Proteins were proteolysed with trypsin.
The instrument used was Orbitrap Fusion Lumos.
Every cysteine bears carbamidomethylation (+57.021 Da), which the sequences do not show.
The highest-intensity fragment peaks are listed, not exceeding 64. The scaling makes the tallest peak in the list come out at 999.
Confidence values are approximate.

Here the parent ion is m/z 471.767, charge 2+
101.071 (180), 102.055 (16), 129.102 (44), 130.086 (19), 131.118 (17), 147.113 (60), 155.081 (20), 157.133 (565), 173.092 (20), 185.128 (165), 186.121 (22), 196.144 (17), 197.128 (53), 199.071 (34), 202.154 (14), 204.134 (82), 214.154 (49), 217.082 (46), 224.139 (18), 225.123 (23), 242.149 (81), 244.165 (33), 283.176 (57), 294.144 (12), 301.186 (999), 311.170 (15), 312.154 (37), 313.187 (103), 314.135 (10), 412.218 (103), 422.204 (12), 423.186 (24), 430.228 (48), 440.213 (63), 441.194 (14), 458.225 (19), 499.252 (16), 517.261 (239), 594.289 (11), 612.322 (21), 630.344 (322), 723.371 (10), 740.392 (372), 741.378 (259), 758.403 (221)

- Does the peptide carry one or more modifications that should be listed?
  No, none to report.

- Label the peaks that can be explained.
  imm(Q) 101.071 | imm(E) 102.055 | y1-H2O 129.102 | y1-NH3 130.086 | y1 147.113 | internal PG 155.081 | a2 157.133 | b2 185.128 | internal SE-H2O 199.071 | y2 204.134 | internal LQ-CO 214.154 | internal SE 217.082 | internal LQ 242.149 | y3-H2O 283.176 | y3 301.186 | b3 313.187 | internal SEP 314.135 | y4-H2O 412.218 | y4 430.228 | internal QLSE 458.225 | y5-H2O 499.252 | y5 517.261 | y6 630.344 | y7-H2O 740.392 | y7-NH3 741.378 | y7 758.403

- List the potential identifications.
  ALQLSEPGK, near certain

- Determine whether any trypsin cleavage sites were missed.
  Count: 0.